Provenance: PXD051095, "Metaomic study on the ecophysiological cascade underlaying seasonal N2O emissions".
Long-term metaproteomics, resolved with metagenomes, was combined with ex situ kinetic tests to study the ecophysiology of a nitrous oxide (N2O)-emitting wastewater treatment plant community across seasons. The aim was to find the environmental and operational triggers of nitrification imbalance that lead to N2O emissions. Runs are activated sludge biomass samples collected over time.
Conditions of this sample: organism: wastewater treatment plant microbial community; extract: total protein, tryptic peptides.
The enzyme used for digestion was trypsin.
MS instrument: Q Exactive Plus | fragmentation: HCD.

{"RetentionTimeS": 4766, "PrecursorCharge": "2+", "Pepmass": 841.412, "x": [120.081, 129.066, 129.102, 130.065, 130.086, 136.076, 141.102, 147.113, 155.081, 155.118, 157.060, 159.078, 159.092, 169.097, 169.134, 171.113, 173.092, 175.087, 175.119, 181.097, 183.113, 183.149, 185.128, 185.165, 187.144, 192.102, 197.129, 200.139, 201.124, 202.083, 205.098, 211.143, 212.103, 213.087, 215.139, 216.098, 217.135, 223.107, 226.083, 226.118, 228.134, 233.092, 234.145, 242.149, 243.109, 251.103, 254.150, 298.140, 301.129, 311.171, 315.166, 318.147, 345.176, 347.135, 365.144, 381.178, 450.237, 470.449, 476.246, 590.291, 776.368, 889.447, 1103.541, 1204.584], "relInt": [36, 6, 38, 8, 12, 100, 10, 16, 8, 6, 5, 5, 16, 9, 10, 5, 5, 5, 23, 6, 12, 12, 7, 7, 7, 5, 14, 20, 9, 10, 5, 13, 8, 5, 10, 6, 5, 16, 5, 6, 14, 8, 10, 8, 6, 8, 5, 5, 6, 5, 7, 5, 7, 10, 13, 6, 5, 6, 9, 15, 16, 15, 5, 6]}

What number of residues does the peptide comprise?
14 residues.

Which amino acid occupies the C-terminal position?
Lysine (K)

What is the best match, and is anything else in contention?
  YSNLTDVIWNNQSK (99%)

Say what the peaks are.
129.102 is y1-H2O; 130.086 is y1-NH3; 136.076 is imm Y; 147.113 is y1; 159.092 is imm W; 223.107 is a2; 233.092 is b2-H2O; 234.145 is y2; 251.103 is b2; 315.166 is internal SNL; 345.176 is y3-NH3; 347.135 is b3-H2O; 365.144 is b3; 476.246 is y4; 590.291 is y5; 776.368 is y6; 889.447 is y7; 1103.541 is y9; 1204.584 is y10

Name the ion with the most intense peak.
The ion imm Y gives the peak at m/z 136.076; it corresponds to the immonium ion of tyrosine.